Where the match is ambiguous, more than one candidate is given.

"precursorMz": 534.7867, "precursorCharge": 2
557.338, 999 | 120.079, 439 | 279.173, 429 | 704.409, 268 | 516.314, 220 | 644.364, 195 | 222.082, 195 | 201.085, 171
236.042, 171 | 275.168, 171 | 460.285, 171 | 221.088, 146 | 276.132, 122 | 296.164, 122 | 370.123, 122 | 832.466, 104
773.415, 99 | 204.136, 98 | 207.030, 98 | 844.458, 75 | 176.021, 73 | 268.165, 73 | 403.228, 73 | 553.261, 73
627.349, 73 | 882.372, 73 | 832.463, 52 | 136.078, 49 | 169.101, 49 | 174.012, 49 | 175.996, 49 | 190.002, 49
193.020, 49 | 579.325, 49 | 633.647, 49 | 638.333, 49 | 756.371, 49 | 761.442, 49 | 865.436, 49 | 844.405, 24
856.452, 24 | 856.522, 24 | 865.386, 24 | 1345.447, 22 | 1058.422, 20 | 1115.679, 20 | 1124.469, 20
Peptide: (pyro)-QLAEQIQAGK
Est. probability: 0.99
Formula: C46H77N13O16
Calculated mass: 1067.5611 Da
Error: -2.1 ppm
Intensity explained: 23%
Bond coverage: 7 of 9
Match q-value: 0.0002
Assignments: 204.136 is y2, 268.165 is a3, 275.168 is y3, 296.164 is b3, 403.228 is y4, 516.314 is y5, 553.261 is b5, 627.349 is y6-NH3, 644.364 is y6, 773.415 is y7, 844.458 is y8, 865.436 is b8

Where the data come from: Enzyme: trypsin. MS instrument: TripleTOF 6600+.